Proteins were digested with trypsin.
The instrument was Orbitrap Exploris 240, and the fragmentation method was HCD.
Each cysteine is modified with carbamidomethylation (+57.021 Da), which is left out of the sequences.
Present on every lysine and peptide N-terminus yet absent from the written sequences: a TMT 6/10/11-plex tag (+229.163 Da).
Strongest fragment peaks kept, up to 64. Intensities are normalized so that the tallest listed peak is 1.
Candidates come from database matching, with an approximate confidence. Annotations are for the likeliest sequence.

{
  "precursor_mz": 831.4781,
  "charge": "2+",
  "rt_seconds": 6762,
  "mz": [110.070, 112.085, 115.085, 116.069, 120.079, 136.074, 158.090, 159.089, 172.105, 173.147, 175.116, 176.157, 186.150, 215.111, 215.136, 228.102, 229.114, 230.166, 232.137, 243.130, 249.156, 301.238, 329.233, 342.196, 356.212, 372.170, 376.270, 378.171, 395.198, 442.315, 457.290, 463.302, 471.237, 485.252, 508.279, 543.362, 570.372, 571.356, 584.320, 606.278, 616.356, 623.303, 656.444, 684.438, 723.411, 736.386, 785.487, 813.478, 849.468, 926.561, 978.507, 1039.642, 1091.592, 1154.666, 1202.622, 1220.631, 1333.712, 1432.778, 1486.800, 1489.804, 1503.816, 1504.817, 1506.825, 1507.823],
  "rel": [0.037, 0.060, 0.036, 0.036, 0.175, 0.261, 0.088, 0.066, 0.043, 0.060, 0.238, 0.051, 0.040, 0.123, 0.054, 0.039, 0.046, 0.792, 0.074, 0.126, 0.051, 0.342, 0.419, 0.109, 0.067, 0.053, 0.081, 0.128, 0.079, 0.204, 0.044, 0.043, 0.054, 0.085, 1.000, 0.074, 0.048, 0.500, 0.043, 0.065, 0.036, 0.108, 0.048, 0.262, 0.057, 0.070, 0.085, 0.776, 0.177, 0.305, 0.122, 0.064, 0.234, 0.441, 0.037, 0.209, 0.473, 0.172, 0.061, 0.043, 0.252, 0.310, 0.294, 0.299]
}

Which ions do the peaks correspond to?
  175.116 y1+ +R
  232.137 y2+ +G
  395.198 y3+ +Y
  508.279 y4+ +L
  623.303 y5+ +D
  736.386 y6+ +L
  849.468 y7+ +I
  978.507 y8+ +E
  1091.592 y9+ +L
  1220.631 y10+ +E
  1333.712 y11+ +L
  329.233 b1+ +V
  442.315 b2+ +L
  571.356 b3+ +E
  684.438 b4+ +L
  813.478 b5+ +E
  926.561 b6+ +I
  1039.642 b7+ +L
  1154.666 b8+ +D
  158.090 y1-NH3+
  215.111 y2-NH3+
  378.171 y3-NH3+
  606.278 y5-NH3+
  1202.622 y10-H2O+
  301.238 a1+
  543.362 a3+
  656.444 a4+
  785.487 a5+
  215.136 internal LE-CO
  229.114 internal LD
  243.130 internal LE
  342.196 internal ILD
  356.212 internal LEL
  372.170 internal ELE
  471.237 internal EILD
  485.252 internal LELE
  112.085 imm(R-NH3)
  136.074 imm(Y)
  230.166 tag ion

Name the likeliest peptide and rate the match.
VLELEILDLYGR
Match confidence: confident, 99%

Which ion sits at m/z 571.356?
m/z 571.356 corresponds to b3+, i.e. the first 3 residues (VLE), charge 1+.

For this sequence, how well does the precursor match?
The mass error is -11.2 ppm, as the calculated m/z is 831.4874.

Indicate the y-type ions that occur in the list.
y1, y2, y3, y4, y5, y6, y7, y8, y9, y10 and y11.

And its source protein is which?
Hamartin (Tsc1, Q9EP53), residues 954 to 965.